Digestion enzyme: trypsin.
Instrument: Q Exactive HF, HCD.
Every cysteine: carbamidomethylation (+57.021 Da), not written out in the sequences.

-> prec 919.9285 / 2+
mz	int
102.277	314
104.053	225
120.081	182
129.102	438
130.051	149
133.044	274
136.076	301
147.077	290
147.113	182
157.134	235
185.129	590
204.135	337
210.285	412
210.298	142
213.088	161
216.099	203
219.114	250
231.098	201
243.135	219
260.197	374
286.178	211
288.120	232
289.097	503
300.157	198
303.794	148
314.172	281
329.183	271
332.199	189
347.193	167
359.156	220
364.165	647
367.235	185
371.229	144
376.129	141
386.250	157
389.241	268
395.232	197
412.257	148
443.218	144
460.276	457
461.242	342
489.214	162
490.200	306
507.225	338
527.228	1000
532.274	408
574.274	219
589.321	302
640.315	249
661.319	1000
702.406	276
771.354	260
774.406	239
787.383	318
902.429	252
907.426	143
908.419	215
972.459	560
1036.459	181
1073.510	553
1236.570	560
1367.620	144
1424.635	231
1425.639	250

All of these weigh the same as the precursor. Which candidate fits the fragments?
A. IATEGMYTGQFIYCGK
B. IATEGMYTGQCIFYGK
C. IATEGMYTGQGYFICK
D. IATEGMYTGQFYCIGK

A, IATEGMYTGQFIYCGK. Count the b and y ions that match: 13 for A, 10 for B, 9 for C and 11 for D.

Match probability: 0.99
Matched peaks: immonium M (104.053), immonium F (120.081), y1-H2O (129.102), immonium C(cam) (133.044), immonium Y (136.076), y1 (147.113), a2 (157.134), b2 (185.129), y2 (204.135), b3 (286.178), internal TEG (288.120), internal ATEG (359.156), y3 (364.165), y4 (527.228), y5 (640.315), y6 (787.383), y8 (972.459), y9 (1073.510), y10 (1236.570), y11 (1367.620), y12 (1424.635), y12 13C (1425.639)